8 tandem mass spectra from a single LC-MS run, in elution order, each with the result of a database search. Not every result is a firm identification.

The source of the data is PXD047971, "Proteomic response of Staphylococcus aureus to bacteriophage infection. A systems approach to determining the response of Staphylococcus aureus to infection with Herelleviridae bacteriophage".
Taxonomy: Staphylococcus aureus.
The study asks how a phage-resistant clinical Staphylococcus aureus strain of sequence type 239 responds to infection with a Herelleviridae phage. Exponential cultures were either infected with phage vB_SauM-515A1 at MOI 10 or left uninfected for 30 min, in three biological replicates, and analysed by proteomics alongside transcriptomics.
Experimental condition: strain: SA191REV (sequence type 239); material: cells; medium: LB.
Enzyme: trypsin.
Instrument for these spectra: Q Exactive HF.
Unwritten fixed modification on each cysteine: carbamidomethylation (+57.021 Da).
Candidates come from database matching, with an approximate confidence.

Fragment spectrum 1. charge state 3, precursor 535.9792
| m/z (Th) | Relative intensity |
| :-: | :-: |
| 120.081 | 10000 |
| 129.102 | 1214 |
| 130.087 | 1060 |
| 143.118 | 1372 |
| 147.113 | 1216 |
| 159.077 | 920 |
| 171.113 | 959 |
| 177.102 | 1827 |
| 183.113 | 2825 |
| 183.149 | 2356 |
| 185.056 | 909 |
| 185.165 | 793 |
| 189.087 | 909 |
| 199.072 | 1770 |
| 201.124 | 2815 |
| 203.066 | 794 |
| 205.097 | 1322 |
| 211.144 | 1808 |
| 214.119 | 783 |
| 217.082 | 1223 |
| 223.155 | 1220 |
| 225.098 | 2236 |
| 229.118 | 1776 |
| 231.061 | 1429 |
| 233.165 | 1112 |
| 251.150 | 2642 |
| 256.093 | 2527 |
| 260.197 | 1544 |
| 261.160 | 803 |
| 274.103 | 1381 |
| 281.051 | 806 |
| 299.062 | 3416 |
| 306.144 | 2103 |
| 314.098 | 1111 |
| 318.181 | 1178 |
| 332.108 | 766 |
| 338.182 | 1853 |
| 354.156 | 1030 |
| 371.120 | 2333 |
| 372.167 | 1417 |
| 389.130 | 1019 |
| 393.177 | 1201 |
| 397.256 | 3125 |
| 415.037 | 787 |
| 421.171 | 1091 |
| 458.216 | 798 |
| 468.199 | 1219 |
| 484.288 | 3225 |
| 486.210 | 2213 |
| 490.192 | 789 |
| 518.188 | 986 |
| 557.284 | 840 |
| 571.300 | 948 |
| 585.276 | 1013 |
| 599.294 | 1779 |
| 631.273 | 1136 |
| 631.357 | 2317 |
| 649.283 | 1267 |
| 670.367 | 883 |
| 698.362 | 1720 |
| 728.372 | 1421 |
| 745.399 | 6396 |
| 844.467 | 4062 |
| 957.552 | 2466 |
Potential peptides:
  GLVPIIEPEVNINAK [0.60]
Peak assignments: 147.113 y1, 171.113 b2, 129.102 y1-18, 130.087 y1-17, 201.124 y2-17, 143.118 a2
Apparently also in the isolation window: LDDTGFLVNFSHLK, 3+, precursor 535.95. Ions: 229.118 b2, 260.197 y2, 397.256 y3, 484.288 y4, 631.357 y5, 649.283 b6, 745.399 y6, 844.467 y7, 957.552 y8

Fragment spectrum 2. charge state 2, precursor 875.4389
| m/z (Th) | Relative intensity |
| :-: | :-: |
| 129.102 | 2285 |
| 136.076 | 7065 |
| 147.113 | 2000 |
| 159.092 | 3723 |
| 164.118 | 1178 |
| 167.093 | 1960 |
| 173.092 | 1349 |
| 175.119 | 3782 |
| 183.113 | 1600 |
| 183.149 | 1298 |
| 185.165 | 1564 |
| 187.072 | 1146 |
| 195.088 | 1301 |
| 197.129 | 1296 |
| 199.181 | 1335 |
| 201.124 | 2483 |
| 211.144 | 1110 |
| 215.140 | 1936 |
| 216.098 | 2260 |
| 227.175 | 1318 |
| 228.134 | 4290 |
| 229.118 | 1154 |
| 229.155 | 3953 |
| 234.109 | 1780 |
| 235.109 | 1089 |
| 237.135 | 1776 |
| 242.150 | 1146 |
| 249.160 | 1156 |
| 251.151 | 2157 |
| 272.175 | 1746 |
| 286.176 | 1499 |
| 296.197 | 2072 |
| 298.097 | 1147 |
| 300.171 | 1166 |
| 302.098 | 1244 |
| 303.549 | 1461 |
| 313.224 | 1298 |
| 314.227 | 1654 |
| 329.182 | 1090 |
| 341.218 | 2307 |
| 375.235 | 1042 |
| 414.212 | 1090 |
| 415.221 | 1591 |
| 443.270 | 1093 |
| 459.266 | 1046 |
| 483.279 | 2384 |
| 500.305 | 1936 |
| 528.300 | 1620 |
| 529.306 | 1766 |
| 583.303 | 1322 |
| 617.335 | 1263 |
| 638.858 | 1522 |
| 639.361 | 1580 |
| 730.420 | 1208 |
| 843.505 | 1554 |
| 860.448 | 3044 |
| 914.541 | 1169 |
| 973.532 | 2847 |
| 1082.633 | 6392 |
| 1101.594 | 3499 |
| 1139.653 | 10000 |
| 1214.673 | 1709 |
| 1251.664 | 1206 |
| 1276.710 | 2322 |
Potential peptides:
  FSDGEIQINIEESIR [0.90]
Peak assignments: 175.119 y1, 375.235 y3, 860.448 y7, 973.532 y8, 1101.594 y9, 1214.673 y10, 235.109 b2

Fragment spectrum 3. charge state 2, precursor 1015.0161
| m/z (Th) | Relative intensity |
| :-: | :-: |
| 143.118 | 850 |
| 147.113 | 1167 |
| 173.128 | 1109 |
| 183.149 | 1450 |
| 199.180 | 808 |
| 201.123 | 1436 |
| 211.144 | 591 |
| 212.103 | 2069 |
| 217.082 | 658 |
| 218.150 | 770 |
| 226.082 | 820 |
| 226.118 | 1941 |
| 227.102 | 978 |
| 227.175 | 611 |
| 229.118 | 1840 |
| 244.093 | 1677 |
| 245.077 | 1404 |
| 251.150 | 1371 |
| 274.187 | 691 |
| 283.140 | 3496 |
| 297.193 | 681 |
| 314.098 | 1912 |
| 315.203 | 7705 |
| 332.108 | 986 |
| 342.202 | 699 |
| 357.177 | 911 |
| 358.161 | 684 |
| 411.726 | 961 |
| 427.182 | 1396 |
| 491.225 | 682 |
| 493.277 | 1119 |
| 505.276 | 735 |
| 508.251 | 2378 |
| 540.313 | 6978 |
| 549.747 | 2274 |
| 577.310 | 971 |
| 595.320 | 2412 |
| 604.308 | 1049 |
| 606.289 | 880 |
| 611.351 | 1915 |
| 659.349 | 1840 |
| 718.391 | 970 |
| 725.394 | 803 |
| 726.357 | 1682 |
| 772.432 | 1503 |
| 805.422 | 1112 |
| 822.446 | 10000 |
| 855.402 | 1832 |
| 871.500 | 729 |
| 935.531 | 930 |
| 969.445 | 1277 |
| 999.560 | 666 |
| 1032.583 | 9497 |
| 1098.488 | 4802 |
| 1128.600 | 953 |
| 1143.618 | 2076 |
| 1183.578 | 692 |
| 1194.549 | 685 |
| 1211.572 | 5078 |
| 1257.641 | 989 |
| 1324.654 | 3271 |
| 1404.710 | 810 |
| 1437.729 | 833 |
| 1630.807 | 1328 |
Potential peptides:
  GLLDPEFEEQVIGQAEVR [0.90]
Peak assignments: 274.187 y2, 659.349 y6, 772.432 y7, 871.500 y8, 999.560 y9, 1128.600 y10, 1257.641 y11, 1404.710 y12, 1630.807 y14, 143.118 a2

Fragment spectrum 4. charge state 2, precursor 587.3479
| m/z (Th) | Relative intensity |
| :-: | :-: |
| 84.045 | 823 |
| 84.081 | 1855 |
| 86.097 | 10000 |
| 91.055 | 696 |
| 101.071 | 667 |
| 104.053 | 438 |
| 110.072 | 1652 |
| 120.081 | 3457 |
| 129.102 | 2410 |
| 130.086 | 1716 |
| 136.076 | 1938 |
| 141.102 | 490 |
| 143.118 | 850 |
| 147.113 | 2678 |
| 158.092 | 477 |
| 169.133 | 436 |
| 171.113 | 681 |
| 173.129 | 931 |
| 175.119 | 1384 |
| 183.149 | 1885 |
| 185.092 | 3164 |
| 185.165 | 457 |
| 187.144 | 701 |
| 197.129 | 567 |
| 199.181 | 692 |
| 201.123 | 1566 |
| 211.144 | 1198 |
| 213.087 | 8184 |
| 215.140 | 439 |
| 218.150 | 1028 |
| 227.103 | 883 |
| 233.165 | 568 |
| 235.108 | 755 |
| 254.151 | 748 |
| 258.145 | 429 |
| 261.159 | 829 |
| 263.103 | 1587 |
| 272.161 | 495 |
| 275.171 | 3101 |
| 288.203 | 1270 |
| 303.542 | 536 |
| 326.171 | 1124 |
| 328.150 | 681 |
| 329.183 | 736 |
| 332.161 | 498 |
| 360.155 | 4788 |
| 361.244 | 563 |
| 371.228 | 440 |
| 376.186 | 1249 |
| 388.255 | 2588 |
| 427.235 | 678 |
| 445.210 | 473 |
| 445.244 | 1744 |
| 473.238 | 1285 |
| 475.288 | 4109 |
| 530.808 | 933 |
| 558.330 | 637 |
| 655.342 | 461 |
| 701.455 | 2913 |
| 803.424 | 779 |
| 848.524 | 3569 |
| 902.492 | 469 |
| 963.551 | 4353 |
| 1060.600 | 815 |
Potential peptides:
  LPDFILSLGAK [0.99]
Peak assignments: 147.113 y1, 218.150 y2, 275.171 y3, 388.255 y4, 475.288 y5, 701.455 y7, 848.524 y8, 963.551 y9, 1060.600 y10, 530.808 y10^2, 211.144 b2, 326.171 b3, 473.238 b4, 129.102 y1-18, 130.086 y1-17, 201.123 y2-17, 258.145 y3-17, 371.228 y4-17, 183.149 a2, 445.244 a4, 143.118 int LG-28, 171.113 int LG, 185.092 int PD-28, 213.087 int PD, 233.165 int FI-28, 235.108 int DF-28, 261.159 int FI, 263.103 int DF, 329.183 int SLGA, 360.155 int PDF, 376.186 int DFI, 84.081 Imm-K-17, 86.097 Imm-L/I, 120.081 Imm-F

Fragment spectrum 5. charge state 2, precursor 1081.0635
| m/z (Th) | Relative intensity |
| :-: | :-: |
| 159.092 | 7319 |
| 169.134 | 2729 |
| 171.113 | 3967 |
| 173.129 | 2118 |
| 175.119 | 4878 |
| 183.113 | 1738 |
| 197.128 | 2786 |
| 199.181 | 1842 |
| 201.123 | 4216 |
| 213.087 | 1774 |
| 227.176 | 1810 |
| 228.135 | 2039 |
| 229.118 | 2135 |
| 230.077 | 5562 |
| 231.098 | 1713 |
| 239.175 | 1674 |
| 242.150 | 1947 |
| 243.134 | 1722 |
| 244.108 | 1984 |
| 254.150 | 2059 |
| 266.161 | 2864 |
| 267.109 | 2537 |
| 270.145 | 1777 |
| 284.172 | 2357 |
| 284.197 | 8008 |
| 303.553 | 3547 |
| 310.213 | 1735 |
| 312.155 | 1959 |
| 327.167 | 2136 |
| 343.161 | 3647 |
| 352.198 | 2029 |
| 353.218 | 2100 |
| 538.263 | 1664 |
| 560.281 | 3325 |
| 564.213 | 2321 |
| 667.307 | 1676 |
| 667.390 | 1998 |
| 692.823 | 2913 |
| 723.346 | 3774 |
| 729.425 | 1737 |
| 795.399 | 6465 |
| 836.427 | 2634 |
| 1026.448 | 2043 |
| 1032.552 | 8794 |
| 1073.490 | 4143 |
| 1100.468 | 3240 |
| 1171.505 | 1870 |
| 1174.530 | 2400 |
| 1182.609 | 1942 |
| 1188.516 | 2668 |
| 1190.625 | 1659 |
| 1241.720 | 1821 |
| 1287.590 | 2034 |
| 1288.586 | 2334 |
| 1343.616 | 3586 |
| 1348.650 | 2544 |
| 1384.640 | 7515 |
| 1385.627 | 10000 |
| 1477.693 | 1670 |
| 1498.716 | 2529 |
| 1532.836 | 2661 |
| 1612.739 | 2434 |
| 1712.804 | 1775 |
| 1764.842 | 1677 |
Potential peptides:
  GLLLSSIESNDPVLYFEHK [0.99]
Peak assignments: 284.172 y2, 560.281 y4, 723.346 y5, 836.427 y6, 1032.552 y8, 1348.650 y11, 1477.693 y12, 1764.842 y15, 171.113 b2, 284.197 b3, 266.161 y2-18, 310.213 int PVL, 312.155 int DPV

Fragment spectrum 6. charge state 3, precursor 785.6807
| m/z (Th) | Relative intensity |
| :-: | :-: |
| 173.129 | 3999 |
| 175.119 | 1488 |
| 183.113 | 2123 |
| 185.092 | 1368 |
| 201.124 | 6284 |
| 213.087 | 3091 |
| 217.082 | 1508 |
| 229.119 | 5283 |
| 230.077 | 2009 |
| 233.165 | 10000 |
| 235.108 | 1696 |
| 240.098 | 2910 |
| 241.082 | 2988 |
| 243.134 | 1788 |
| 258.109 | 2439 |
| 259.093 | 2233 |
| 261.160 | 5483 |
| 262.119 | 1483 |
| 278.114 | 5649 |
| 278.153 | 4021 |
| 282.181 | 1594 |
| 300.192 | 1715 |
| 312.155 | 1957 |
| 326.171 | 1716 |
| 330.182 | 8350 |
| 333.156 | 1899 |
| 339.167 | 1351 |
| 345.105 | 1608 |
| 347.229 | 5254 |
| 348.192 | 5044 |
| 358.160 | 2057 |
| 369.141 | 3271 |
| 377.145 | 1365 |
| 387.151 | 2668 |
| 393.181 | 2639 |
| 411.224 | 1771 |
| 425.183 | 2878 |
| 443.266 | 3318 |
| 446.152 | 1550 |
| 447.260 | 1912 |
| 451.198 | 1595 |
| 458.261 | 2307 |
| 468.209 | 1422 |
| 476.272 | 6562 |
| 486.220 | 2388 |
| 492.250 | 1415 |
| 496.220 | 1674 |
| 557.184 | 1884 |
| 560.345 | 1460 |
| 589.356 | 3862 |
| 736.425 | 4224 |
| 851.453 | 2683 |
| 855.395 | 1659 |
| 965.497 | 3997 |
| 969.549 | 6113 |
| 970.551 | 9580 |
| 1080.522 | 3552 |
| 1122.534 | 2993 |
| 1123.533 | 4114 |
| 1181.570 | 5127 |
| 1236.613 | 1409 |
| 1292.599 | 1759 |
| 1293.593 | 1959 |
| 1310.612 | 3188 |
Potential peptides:
  YNFAITPDWNDYDTFVDMK [0.90]
Peak assignments: 278.153 y2, 393.181 y3, 492.250 y4, 855.395 y7, 278.114 b2, 425.183 b3, 496.220 b4

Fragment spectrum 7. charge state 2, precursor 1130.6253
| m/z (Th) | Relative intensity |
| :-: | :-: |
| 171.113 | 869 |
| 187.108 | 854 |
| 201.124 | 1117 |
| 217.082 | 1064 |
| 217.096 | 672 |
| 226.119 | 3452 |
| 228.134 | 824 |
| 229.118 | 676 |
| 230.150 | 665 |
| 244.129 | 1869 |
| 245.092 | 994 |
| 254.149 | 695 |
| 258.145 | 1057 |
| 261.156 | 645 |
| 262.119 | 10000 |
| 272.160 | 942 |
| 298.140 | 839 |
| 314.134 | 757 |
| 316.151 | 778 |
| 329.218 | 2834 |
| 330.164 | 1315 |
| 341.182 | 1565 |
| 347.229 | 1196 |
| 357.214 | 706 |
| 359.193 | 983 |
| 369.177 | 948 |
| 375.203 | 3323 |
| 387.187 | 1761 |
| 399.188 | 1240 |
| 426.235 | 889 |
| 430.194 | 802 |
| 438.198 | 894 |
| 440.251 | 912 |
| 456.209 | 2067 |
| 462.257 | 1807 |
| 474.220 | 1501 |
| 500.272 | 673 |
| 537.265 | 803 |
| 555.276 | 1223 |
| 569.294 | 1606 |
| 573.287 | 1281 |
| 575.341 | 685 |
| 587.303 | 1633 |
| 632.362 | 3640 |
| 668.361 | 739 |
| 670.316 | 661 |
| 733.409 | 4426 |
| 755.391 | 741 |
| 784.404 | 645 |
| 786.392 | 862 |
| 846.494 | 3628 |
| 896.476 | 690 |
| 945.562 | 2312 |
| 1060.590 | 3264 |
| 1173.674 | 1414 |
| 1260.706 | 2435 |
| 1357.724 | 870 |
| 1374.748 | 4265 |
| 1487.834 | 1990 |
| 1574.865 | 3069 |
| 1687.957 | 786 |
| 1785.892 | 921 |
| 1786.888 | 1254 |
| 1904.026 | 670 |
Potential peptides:
  VSGITDLSINSIDVLTGLDTVK [0.90]
Peak assignments: 347.229 y3, 462.257 y4, 575.341 y5, 632.362 y6, 733.409 y7, 846.494 y8, 945.562 y9, 1060.590 y10, 1173.674 y11, 1260.706 y12, 1374.748 y13, 1487.834 y14, 1574.865 y15, 1687.957 y16, 1904.026 y18, 187.108 b2, 244.129 b3, 357.214 b4, 573.287 b6, 329.218 y3-18, 1357.724 y13-17, 226.119 b3-18, 440.251 b5-18, 555.276 b6-18, 668.361 b7-18, 755.391 b8-18, 171.113 int GI, 201.124 int LS, 217.082 int TD, 228.134 int IN, 229.118 int DL, 254.149 int GIT-18, 258.145 int SGI, 272.160 int GIT, 298.140 int DLS-18, 316.151 int DLS, 330.164 int ITD, 359.193 int SGIT, 387.187 int GITD, 430.194 int NSID

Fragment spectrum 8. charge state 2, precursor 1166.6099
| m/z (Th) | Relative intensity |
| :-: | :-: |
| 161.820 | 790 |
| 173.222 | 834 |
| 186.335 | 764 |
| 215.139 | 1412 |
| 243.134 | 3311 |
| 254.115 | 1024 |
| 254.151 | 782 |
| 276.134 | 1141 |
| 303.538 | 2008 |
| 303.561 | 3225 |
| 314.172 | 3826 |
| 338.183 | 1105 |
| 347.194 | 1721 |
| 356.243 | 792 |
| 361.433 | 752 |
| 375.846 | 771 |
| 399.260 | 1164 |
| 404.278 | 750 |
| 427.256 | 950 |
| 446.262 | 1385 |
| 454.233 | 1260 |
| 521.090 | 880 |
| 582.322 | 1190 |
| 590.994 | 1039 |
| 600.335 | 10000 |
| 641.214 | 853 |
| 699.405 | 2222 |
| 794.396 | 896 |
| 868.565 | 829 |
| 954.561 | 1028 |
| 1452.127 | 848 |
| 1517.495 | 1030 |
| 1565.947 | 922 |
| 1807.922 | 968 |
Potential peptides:
  LEAIIDGEFQFDAAIVPGVAEK [0.90]
Peak assignments: 347.194 y3, 446.262 y4, 600.335 y6, 699.405 y7, 954.561 y10, 243.134 b2, 314.172 b3, 427.256 b4, 582.322 y6-18, 215.139 a2, 399.260 a4, 254.151 int VPG, 276.134 int FQ, 454.233 int PGVAE